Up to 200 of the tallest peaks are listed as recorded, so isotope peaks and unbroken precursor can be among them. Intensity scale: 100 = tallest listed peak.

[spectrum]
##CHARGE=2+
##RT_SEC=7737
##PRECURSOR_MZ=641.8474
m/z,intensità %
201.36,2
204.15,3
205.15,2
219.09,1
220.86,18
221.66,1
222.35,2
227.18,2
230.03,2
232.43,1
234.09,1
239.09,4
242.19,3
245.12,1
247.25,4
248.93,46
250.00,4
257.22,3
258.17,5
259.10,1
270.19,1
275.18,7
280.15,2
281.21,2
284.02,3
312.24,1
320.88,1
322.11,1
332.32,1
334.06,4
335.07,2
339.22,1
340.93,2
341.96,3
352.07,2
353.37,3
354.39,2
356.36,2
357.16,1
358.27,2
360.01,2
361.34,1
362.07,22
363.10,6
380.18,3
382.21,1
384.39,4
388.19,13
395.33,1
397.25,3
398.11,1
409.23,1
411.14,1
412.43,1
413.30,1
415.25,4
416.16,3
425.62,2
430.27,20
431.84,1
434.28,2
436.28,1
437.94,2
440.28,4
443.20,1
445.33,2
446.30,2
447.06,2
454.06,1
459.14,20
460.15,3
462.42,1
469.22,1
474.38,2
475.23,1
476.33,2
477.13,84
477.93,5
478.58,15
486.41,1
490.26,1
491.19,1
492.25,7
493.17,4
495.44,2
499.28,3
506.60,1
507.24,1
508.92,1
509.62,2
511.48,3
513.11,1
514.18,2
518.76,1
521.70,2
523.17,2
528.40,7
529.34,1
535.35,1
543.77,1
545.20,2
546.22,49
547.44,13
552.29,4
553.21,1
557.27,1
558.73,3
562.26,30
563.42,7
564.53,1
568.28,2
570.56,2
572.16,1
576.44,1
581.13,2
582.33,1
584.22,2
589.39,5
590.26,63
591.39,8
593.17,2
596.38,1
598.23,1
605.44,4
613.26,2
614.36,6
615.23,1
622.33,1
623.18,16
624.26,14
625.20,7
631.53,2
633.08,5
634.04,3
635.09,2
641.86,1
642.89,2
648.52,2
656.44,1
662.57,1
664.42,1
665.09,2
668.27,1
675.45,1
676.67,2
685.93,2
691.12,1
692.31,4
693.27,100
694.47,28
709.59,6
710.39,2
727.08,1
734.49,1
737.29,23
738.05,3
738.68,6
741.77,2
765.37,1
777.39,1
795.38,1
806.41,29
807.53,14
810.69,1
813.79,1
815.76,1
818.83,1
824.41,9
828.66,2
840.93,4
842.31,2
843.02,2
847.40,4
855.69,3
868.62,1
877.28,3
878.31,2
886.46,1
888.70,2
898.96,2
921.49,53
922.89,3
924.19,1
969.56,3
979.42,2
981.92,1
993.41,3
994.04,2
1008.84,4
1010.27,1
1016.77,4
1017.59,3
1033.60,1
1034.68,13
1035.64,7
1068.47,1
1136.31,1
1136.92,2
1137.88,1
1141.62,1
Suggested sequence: (-17.03)-QHLDIFSALQK
Match probability: 99%
Mods: cyclisation to pyroglutamate on the N-terminus; Precursor error: +6.6 ppm; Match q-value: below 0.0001; Measured neutral mass: 1281.680 Da
Peak annotations: 275.18 y2 | 388.19 y3 | 546.22 y5 | 693.27 y6 | 806.41 y7 | 921.49 y8 | 1034.68 y9 | 248.93 b2 | 362.07 b3 | 477.13 b4 | 590.26 b5 | 737.29 b6 | 824.41 b7 | 877.28 b8-H2O | 220.86 a2 | 334.06 a3 | 562.26 a5 | 459.14 y4 or b4-H2O | 363.10 b3 13C | 591.39 b5 13C | 807.53 y7 13C | 1035.64 y9 13C

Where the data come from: The sample originates from Escherichia coli. The study compares the proteome of Escherichia coli in exponential growth in LB with cells that were suddenly shifted to carbon-free M9 salts for 4 hours. Each condition has two biological replicates, analysed label-free. Sample conditions: material: cells. Proteolytic enzyme: trypsin. Instrument: LTQ Orbitrap Elite, CID. Fragments were measured at unit resolution, so match them within 0.5 m/z.